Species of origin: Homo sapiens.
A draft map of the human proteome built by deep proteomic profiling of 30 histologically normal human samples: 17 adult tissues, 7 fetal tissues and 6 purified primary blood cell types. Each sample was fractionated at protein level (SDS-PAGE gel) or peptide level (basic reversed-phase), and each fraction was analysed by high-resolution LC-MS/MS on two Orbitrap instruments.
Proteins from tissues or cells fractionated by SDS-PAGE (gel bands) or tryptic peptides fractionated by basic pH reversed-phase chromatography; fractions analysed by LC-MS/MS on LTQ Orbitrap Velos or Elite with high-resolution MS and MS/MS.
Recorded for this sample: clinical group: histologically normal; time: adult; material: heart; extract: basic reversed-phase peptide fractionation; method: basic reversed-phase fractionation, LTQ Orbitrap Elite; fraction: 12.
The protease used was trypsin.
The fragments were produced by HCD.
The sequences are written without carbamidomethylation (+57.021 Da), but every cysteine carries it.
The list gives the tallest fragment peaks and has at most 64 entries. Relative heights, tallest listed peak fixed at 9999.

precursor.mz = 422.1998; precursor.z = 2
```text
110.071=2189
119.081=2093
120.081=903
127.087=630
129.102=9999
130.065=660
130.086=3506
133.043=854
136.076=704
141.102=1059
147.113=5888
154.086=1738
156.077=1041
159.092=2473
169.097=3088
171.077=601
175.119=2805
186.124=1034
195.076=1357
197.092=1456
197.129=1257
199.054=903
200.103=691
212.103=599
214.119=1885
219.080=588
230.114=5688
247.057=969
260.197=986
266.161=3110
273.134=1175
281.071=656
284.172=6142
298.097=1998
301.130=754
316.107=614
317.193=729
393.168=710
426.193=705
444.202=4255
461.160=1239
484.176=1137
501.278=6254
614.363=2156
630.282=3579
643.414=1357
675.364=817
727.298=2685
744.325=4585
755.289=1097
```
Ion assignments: 147.113 is y1 +K; 284.172 is y2 +H; 444.202 is y3 +C; 630.282 is y4 +W; 744.325 is y5 +N; 214.119 is b2 +VN; 129.102 is y1-H2O; 130.086 is y1-NH3; 266.161 is y2-H2O; 426.193 is y3-H2O; 727.298 is y5-NH3; 197.092 is b2-NH3; 186.124 is a2; 461.160 is NWC internal; 484.176 is WCH internal; 110.071 is imm H; 133.043 is imm C(cam); 159.092 is imm W
Candidates:
- VNWCHK (very strong)
Modified residues: only the fixed ones
Formula: C37H54N12O9S
Backbone bonds with an ion: 5 of 5
Order not shown by the fragments: none